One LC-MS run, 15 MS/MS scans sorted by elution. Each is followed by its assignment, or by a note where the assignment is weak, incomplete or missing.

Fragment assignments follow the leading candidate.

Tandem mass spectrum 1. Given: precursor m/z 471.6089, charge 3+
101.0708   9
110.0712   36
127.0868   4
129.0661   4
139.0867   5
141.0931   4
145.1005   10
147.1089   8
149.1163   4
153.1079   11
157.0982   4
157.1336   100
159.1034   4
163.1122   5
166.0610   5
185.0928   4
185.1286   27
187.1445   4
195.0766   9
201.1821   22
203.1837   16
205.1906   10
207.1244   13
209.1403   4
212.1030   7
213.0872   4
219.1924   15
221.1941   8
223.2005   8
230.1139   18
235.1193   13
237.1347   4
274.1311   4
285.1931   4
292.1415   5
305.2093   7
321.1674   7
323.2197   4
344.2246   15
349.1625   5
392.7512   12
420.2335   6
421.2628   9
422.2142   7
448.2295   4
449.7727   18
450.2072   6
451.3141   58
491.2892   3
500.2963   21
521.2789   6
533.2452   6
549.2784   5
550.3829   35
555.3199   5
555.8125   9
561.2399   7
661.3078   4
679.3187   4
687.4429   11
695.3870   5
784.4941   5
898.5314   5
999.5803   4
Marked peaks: [(157.1336, "a2"), (451.3141, "y1"), (110.0712, "imm(H)"), (550.3829, "y2"), (185.1286, "b2"), (500.2963, "y7(2+)"), (449.7727, "y6(2+)"), (230.1139, "int TQ"), (344.2246, "y3(2+)"), (207.1244, "int PH-CO"), (235.1193, "int PH"), (392.7512, "y4(2+)"), (687.4429, "y3"), (555.8125, "y8-NH3(2+)"), (101.0708, "imm(Q)"), (421.2628, "y5(2+)"), (305.2093, "whole tag"), (212.1030, "int GGP"), (349.1625, "int GGPH"), (292.1415, "int GPH"), (555.3199, "y8-H2O(2+)"), (898.5314, "y6"), (784.4941, "y4"), (209.1403, "int HV-CO"), (237.1347, "int HV"), (999.5803, "y7"), (491.2892, "y7-H2O(2+)")]
Likeliest peptide: ALTQTGGPHVK[+304.2054] (prob. 99%)
Molecular formula: C55[13C]7H105N18[15N]O18
Precursor mass error: -2.9 ppm

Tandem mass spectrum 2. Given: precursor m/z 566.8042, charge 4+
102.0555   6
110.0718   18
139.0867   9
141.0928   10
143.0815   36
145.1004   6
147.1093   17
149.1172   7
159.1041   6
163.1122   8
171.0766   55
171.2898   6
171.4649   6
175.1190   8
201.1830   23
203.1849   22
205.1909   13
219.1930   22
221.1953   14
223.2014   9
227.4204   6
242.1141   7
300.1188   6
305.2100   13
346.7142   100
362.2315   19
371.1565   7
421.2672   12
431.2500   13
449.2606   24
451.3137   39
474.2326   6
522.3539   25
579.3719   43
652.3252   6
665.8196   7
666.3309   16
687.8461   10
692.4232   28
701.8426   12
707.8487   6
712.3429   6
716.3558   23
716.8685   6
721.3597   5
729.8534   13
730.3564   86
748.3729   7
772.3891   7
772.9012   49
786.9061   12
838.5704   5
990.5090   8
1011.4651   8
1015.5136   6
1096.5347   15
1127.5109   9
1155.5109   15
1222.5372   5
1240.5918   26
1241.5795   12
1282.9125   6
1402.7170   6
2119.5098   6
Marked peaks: [(346.7142, "y4(2+)"), (730.3564, "b13(2+)"), (171.0766, "int P[+15.9949]G"), (579.3719, "y3"), (451.3137, "y1"), (143.0815, "int P[+15.9949]G-CO"), (692.4232, "y4"), (522.3539, "y2"), (449.2606, "b2"), (362.2315, "b1"), (666.3309, "b11(2+)"), (431.2500, "b2-H2O"), (305.2100, "whole tag"), (701.8426, "b12(2+)"), (421.2672, "a2"), (786.9061, "b14(2+)"), (242.1141, "int P[+15.9949]GA"), (748.3729, "b5"), (371.1565, "int P[+15.9949]GEA"), (300.1188, "int P[+15.9949]GE"), (1015.5136, "b8-NH3"), (102.0555, "imm(E)"), (721.3597, "b13-H2O(2+)")]
Likeliest peptide: [+304.2054]-GSP[+15.9949]GEAGRP[+15.9949]GEAGLP[+15.9949]GAK[+304.2054] (prob. 70%); or something unlisted (prob. 30%)

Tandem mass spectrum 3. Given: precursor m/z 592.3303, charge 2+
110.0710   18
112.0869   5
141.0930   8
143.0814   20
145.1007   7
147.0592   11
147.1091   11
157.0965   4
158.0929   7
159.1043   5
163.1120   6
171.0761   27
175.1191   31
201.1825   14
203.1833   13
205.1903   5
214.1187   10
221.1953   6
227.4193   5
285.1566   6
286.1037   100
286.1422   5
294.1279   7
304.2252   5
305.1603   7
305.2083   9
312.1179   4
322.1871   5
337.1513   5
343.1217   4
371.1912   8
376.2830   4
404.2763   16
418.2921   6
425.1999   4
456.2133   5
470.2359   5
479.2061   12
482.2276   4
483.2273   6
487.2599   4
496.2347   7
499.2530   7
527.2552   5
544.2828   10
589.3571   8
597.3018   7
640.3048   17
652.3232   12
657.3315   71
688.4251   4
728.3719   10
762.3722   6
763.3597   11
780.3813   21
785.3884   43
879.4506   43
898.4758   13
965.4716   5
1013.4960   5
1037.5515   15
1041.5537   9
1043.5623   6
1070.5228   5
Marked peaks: [(175.1191, "y1"), (780.3813, "y6"), (404.2763, "b1"), (652.3232, "y5"), (479.2061, "y3-NH3"), (763.3597, "y6-NH3"), (589.3571, "b3"), (158.0929, "y1-NH3"), (305.1603, "y2-NH3"), (496.2347, "y3"), (322.1871, "y2"), (112.0869, "imm(R-NH3)"), (688.4251, "b4"), (376.2830, "a1")]
Likeliest peptide: [+304.2054]-VQGVC[+71.0371]FR (prob. 90%)
Molecular formula: C45[13C]7H86N15[15N]O13S
Precursor mass error: -2.2 ppm
Protein's organism: Capra hircus

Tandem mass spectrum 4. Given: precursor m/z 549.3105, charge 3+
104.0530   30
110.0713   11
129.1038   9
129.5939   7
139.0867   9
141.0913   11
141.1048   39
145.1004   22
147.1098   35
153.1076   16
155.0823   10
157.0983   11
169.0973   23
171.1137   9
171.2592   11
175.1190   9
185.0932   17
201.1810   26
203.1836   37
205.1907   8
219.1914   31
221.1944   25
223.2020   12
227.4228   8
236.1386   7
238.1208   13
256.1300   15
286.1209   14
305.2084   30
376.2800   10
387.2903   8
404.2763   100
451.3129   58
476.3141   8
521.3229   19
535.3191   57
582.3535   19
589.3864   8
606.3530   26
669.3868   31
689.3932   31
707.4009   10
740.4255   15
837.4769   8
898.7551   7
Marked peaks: [(404.2763, "b1"), (451.3129, "y1"), (535.3191, "b2"), (689.3932, "b4-H2O"), (669.3868, "y3"), (104.0530, "imm(M)"), (305.2084, "whole tag"), (606.3530, "b3"), (169.0973, "int PA"), (582.3535, "y2"), (740.4255, "y4"), (376.2800, "a1"), (707.4009, "b4"), (837.4769, "y5")]
Likeliest peptide: [+304.2054]-VMATTPASMK[+304.2054] isolated at M+1 (prob. 99%)
Molecular formula: C57[13C]14H125N17[15N]2O20S2

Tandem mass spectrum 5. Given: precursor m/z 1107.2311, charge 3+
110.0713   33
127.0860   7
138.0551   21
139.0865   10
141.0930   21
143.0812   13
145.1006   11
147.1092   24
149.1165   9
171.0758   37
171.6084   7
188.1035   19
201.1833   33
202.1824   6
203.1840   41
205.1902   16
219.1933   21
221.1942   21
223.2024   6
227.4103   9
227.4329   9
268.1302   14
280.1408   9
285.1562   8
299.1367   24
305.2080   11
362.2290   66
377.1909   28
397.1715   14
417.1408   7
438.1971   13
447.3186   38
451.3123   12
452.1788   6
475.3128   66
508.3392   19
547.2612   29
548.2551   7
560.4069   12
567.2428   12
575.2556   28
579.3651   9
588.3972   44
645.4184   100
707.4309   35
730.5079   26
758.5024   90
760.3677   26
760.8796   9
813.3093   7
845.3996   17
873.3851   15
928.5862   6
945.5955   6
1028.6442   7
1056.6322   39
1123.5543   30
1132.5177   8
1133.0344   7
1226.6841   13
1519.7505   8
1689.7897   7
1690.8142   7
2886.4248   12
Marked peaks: [(645.4184, "b4"), (758.5024, "b5"), (475.3128, "b2"), (362.2290, "b1"), (588.3972, "b3"), (1056.6322, "b8"), (447.3186, "a2"), (171.0758, "int P[+15.9949]G"), (707.4309, "y5"), (110.0713, "imm(H)"), (1123.5543, "y9"), (575.2556, "int P[+15.9949]GPP[+15.9949]GH"), (730.5079, "a5"), (760.3677, "y13(2+)"), (508.3392, "y2"), (845.3996, "y15(2+)"), (397.1715, "int P[+15.9949]PGE"), (143.0812, "int AA"), (1226.6841, "b10"), (438.1971, "int P[+15.9949]GPP[+15.9949]G"), (451.3123, "y1"), (560.4069, "a3"), (305.2080, "whole tag"), (579.3651, "y3"), (1132.5177, "y21(2+)"), (1519.7505, "y13"), (1689.7897, "y15"), (417.1408, "int PGM[+15.9949]D"), (928.5862, "b7")]
Likeliest peptide: [+304.2054]-GLLGLP[+15.9949]GQP[+15.9949]GPP[+15.9949]GHP[+15.9949]GP[+15.9949]PGEPGM[+15.9949]DGAAGK[+304.2054] (prob. 30%); or [+304.2054]-GLLGLP[+15.9949]GQP[+15.9949]GP[+15.9949]PGHP[+15.9949]GPP[+15.9949]GEPGM[+15.9949]DGAAGK[+304.2054] (prob. 30%); or [+304.2054]-GLLGLP[+15.9949]GQP[+15.9949]GP[+15.9949]PGHP[+15.9949]GP[+15.9949]PGEP[+15.9949]GMDGAAGK[+304.2054] (prob. 10%); or something unlisted (prob. 30%)

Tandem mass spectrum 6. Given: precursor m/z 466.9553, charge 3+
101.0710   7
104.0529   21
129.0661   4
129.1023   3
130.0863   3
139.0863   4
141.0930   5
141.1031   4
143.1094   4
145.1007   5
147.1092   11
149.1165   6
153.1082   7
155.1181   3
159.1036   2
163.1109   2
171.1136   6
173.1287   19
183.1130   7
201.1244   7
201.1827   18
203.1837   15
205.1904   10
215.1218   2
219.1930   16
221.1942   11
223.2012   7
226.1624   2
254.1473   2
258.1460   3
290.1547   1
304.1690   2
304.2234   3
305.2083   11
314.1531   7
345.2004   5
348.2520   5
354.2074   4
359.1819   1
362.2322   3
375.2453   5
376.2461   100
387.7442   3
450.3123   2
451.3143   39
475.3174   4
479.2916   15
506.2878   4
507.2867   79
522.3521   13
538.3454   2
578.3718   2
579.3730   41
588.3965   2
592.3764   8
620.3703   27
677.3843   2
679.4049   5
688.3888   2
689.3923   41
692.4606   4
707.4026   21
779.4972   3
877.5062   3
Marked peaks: [(376.2461, "b1"), (507.2867, "b2"), (579.3730, "y3"), (689.3923, "b4-H2O"), (451.3143, "y1"), (620.3703, "b3"), (104.0529, "imm(M)"), (707.4026, "b4"), (479.2916, "a2"), (522.3521, "y2"), (305.2083, "whole tag"), (592.3764, "a3"), (101.0710, "int GA-CO"), (171.1136, "int LG"), (679.4049, "a4"), (348.2520, "a1"), (692.4606, "y4"), (129.0661, "int GA"), (877.5062, "b6"), (226.1624, "y1(2+)")]
Likeliest peptide: [+304.2054]-AMLSLGAK[+304.2054] (prob. 99%)
Molecular formula: C48[13C]14H111N15[15N]2O16S
Precursor mass error: -6.1 ppm

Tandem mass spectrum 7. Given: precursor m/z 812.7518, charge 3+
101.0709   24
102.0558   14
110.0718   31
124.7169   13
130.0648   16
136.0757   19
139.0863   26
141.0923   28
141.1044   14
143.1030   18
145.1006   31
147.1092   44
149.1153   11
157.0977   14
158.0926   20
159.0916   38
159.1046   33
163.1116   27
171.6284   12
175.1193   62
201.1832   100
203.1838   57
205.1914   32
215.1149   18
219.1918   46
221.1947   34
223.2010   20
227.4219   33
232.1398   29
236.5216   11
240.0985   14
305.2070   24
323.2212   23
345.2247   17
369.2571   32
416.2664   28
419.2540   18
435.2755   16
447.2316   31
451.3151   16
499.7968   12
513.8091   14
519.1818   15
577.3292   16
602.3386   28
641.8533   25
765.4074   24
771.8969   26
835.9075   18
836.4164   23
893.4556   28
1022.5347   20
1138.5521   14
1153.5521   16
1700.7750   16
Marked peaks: [(175.1193, "y1"), (159.0916, "imm(W)"), (369.2571, "b1(2+)"), (447.2316, "y7(2+)"), (232.1398, "y2"), (416.2664, "y4"), (893.4556, "y7"), (602.3386, "y5"), (771.8969, "b7(2+)"), (641.8533, "b5(2+)"), (101.0709, "imm(Q)"), (765.4074, "y6"), (158.0926, "y1-NH3"), (136.0757, "imm(Y)"), (215.1149, "y2-NH3"), (345.2247, "y3"), (577.3292, "b4(2+)"), (1153.5521, "y9"), (102.0558, "imm(E)")]
Likeliest peptide: [+304.2054]-K[+304.2054]C[+57.0215]QQEMEQYWAIGR isolated at M+1 (prob. 99%)
Molecular formula: C92[13C]14H167N29[15N]2O30S2

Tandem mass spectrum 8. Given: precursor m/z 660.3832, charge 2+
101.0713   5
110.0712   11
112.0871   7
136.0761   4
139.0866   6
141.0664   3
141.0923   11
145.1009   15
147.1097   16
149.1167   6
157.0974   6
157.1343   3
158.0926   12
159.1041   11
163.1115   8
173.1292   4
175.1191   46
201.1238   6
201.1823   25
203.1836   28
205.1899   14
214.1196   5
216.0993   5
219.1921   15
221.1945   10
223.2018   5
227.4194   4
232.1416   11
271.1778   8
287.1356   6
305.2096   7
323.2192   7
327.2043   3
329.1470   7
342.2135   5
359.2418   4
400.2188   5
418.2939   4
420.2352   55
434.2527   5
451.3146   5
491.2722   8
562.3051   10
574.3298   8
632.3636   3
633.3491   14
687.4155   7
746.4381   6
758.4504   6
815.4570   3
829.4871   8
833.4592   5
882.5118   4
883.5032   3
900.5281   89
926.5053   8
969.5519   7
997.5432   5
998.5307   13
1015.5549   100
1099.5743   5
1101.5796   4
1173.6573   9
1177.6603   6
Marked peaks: [(1015.5549, "b8-NH3"), (900.5281, "y9"), (420.2352, "b1"), (175.1191, "y1"), (633.3491, "b4"), (158.0926, "y1-NH3"), (562.3051, "b3"), (491.2722, "b2"), (271.1778, "y2-NH3"), (829.4871, "y8"), (574.3298, "y5"), (112.0871, "imm(R-NH3)"), (305.2096, "whole tag"), (687.4155, "y6"), (746.4381, "b5"), (201.1238, "int LS"), (758.4504, "y7"), (287.1356, "int SQA"), (342.2135, "y3-NH3"), (216.0993, "int SQ"), (101.0713, "imm(Q)"), (833.4592, "b6"), (214.1196, "int AAA"), (400.2188, "int ALSQ"), (359.2418, "y3"), (882.5118, "y9-H2O"), (173.1292, "int LS-CO"), (883.5032, "y9-NH3"), (815.4570, "b6-H2O"), (327.2043, "int AAAL")]
Likeliest peptide: [+304.2054]-N[+0.9840]AAALSQALR (prob. 99%)
Molecular formula: C49[13C]7H98N17[15N]O18
Precursor mass error: +0.5 ppm
Protein's organism: Capra hircus

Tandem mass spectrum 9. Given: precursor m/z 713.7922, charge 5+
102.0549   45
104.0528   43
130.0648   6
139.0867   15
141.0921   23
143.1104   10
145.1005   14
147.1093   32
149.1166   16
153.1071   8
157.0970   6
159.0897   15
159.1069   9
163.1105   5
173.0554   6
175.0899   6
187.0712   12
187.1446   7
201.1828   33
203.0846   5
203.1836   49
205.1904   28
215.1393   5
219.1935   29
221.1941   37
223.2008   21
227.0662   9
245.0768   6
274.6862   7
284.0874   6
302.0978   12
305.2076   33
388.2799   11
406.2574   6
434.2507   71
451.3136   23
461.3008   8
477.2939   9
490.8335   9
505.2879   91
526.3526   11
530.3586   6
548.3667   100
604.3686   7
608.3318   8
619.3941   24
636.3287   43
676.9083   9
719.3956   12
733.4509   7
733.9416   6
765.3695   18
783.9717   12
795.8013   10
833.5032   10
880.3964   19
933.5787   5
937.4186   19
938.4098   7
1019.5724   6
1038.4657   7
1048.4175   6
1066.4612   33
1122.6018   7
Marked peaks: [(548.3667, "y2"), (505.2879, "b2"), (434.2507, "b1"), (102.0549, "imm(E)"), (636.3287, "b3"), (104.0528, "imm(M)"), (1066.4612, "b7"), (305.2076, "whole tag"), (619.3941, "y5(2+)"), (451.3136, "y1"), (937.4186, "b6"), (880.3964, "b5"), (765.3695, "b4"), (159.0897, "imm(W)"), (783.9717, "y8(2+)"), (719.3956, "int DGNK[+304.2054]"), (302.0978, "int EDG"), (187.0712, "int GE"), (526.3526, "y4(2+)"), (833.5032, "y9(2+)"), (490.8335, "y3(2+)"), (477.2939, "a2"), (676.9083, "y6(2+)"), (227.0662, "int ED-H2O"), (608.3318, "a3"), (1038.4657, "a7"), (274.6862, "y2(2+)"), (733.4509, "y7(2+)"), (187.1446, "int TL-CO"), (604.3686, "int GNK[+304.2054]"), (530.3586, "y2-H2O"), (173.0554, "int DG"), (406.2574, "a1"), (284.0874, "int EDG-H2O"), (175.0899, "int AM-CO"), (245.0768, "int ED"), (215.1393, "int TL"), (203.0846, "int AM")]
Likeliest peptide: [+304.2054]-EAMEDGEIDGNK[+304.2054]VTLDWAK[+304.2054]PK[+304.2054] isolated at M+2 (prob. 50%); or [+304.2054]-EAMEDGEIDGN[+0.9840]K[+304.2054]VTLDWAK[+304.2054]PK[+304.2054] isolated at M+1 (prob. 45%)

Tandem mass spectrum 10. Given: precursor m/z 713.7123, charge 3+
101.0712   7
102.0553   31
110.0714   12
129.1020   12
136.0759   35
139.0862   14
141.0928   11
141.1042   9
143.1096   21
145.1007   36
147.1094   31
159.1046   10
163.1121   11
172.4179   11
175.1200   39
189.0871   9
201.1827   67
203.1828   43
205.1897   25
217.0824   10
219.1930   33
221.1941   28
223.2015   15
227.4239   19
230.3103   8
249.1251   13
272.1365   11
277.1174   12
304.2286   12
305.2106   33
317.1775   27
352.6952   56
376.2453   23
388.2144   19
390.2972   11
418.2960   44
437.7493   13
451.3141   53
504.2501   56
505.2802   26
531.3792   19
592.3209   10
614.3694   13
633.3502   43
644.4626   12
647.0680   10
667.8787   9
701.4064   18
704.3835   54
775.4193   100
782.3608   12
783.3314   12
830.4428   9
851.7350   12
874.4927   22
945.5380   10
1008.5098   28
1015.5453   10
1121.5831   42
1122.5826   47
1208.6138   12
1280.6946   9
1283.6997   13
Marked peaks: [(775.4193, "b5"), (704.3835, "b4"), (451.3141, "y1"), (633.3502, "b3"), (136.0759, "imm(Y)"), (305.2106, "whole tag"), (102.0553, "imm(E)"), (505.2802, "b2"), (376.2453, "b1"), (874.4927, "b6"), (701.4064, "y3"), (614.3694, "y2"), (1015.5453, "b8-NH3"), (945.5380, "b7"), (830.4428, "y4"), (101.0712, "imm(Q)")]
Likeliest peptide: [+304.2054]-AEQAAVASEFESYK[+304.2054] isolated at M+1 (prob. 99%)
Molecular formula: C81[13C]14H148N22[15N]2O31

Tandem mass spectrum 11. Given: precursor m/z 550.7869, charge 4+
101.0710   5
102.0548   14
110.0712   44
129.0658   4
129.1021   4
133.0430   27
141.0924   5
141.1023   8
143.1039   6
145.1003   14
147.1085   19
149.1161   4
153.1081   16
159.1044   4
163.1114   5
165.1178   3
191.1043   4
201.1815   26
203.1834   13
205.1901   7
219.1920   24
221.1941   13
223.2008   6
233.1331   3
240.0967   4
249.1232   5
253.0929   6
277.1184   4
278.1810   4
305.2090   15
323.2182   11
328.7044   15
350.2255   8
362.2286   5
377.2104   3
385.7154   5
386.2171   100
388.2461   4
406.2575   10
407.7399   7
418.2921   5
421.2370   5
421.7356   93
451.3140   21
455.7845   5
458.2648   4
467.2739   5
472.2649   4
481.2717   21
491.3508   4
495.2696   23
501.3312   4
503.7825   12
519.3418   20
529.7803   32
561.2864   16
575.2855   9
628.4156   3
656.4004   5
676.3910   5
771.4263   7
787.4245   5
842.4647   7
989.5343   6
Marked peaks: [(386.2171, "b4(2+)"), (421.7356, "b5(2+)"), (110.0712, "imm(H)"), (133.0430, "imm(C(cam))"), (495.2696, "b6(2+)"), (451.3140, "y1"), (519.3418, "b2"), (305.2090, "whole tag"), (328.7044, "b3(2+)"), (102.0548, "imm(E)"), (406.2575, "b1"), (575.2855, "b7(2+)"), (771.4263, "b4"), (842.4647, "b5"), (989.5343, "b6"), (253.0929, "int HD"), (676.3910, "y3"), (656.4004, "b3"), (101.0710, "imm(Q)"), (787.4245, "y4-H2O"), (249.1232, "int FE-CO"), (277.1184, "int FE"), (501.3312, "b2-H2O"), (491.3508, "a2"), (377.2104, "b4-H2O(2+)")]
Likeliest peptide: [+304.2054]-TLHDAFC[+57.0215]VFEQN[-17.0265]K[+304.2054] (prob. 40%); or [+304.2054]-TLHDAFC[+57.0215]VFEQ[-17.0265]NK[+304.2054] (prob. 35%); or something unlisted (prob. 25%)

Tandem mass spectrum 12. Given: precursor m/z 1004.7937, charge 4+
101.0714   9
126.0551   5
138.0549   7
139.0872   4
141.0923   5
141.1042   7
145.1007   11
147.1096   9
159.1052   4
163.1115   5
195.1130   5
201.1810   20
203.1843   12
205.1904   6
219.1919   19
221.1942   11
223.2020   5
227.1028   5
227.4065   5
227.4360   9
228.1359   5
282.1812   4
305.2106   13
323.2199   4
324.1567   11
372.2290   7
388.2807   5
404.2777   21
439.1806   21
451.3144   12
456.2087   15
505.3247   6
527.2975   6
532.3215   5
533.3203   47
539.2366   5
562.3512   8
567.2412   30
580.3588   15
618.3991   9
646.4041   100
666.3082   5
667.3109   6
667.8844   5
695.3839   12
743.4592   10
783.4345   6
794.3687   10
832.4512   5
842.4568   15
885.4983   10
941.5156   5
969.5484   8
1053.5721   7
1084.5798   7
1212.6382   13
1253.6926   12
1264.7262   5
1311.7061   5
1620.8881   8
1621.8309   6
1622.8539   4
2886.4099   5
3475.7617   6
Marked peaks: [(646.4041, "b3"), (533.3203, "b2"), (567.2412, "int PPEDQ"), (439.1806, "int PPED"), (404.2777, "b1"), (580.3588, "y2"), (842.4568, "y4"), (305.2106, "whole tag"), (1212.6382, "b8"), (451.3144, "y1"), (695.3839, "y3"), (324.1567, "int PPE"), (743.4592, "b4"), (885.4983, "int PPEEK[+304.2054]"), (101.0714, "imm(Q)"), (969.5484, "b6"), (1620.8881, "y12"), (562.3512, "y2-H2O"), (1084.5798, "b7"), (667.3109, "int PPEDQV+i"), (505.3247, "a2"), (941.5156, "y5"), (666.3082, "int PPEDQV"), (1311.7061, "b9"), (195.1130, "int PP"), (227.1028, "int PE"), (282.1812, "int APL")]
Likeliest peptide: [+304.2054]-VELPPEDQVQAPPEEK[+304.2054]PAPLATEVFDEK[+304.2054] isolated at M+1 (prob. 95%)
Molecular formula: C160[13C]21H288N41[15N]3O57

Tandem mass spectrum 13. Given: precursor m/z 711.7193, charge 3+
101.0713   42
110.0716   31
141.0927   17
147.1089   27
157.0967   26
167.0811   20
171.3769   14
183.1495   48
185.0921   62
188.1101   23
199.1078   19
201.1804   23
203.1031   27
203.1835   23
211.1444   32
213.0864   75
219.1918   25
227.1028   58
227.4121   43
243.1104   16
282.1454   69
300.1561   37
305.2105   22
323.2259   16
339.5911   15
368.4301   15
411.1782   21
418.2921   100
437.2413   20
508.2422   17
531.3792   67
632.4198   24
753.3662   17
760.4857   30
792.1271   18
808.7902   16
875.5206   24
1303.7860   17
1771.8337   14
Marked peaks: no ion series assigned
Likeliest peptide: none found

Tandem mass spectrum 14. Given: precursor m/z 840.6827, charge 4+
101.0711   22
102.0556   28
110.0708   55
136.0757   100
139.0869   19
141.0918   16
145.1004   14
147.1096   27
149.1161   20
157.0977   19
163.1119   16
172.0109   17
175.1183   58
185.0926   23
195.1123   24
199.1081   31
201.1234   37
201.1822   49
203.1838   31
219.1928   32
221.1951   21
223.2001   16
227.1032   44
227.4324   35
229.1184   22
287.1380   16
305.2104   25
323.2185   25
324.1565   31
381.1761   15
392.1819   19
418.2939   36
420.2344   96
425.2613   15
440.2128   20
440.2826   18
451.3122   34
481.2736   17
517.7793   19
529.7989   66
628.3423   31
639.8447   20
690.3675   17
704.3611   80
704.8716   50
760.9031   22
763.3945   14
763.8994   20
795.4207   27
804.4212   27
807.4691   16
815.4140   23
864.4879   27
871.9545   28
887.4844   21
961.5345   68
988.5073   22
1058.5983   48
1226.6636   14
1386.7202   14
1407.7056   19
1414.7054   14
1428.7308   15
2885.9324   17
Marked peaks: [(420.2344, "b1"), (704.3611, "b9(2+)"), (961.5345, "y8"), (529.7989, "y9(2+)"), (175.1183, "y1"), (110.0708, "imm(H)"), (1058.5983, "y9"), (324.1565, "int PEP"), (102.0556, "imm(E)"), (795.4207, "b11-H2O(2+)"), (864.4879, "y7"), (804.4212, "b11(2+)"), (305.2104, "whole tag"), (760.9031, "b10(2+)"), (887.4844, "b5"), (639.8447, "b8(2+)"), (763.8994, "y14(2+)+i"), (1407.7056, "b9"), (517.7793, "b6(2+)"), (481.2736, "y8(2+)"), (807.4691, "y6"), (381.1761, "int PPEG"), (1428.7308, "y13"), (425.2613, "y3"), (763.3945, "y14(2+)")]
Likeliest peptide: [+304.2054]-DPVRDFPFELSPEPPEGSPPGPWVLHR isolated at M+1 (prob. 99%)
Molecular formula: C149[13C]7H228N39[15N]O43
Protein's organism: Capra hircus

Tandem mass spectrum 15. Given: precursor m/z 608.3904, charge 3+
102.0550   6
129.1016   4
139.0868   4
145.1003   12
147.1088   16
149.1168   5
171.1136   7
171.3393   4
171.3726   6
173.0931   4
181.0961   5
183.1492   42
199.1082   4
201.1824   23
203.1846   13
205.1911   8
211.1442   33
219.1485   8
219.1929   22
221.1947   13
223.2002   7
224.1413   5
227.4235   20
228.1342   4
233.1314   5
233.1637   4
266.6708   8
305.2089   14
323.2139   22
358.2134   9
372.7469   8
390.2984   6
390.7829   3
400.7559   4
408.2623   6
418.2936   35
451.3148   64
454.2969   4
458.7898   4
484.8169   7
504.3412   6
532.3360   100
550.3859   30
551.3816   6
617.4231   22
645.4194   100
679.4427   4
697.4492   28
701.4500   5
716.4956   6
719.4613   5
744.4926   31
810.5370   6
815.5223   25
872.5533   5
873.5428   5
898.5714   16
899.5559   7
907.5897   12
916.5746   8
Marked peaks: [(645.4194, "b3"), (532.3360, "b2"), (451.3148, "y1"), (183.1492, "int PL-CO"), (418.2936, "b1"), (211.1442, "int PL"), (744.4926, "b4"), (550.3859, "y2"), (697.4492, "y3"), (815.5223, "b5"), (617.4231, "a3"), (898.5714, "b6-H2O"), (305.2089, "whole tag"), (907.5897, "y5"), (916.5746, "b6"), (171.1136, "int VA"), (899.5559, "b6-NH3"), (810.5370, "y4"), (504.3412, "a2"), (716.4956, "a4"), (390.2984, "a1"), (181.0961, "int TP-H2O"), (199.1082, "int TP"), (454.2969, "y5(2+)"), (228.1342, "int NL"), (679.4427, "y3-H2O")]
Likeliest peptide: [+304.2054]-LNLVATPLFVK[+304.2054] (prob. 99%)
Molecular formula: C73[13C]14H147N19[15N]2O20
Precursor mass error: -2.6 ppm

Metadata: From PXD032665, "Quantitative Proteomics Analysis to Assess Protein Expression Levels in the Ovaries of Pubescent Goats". The biological source of the sample is Capra hircus. Sample conditions: strain: Anhui white goat; material: ovary; itraq mix: prepubertal and pubertal ovaries. Peptides were produced with trypsin as the protease. The instrument used was Q Exactive HF.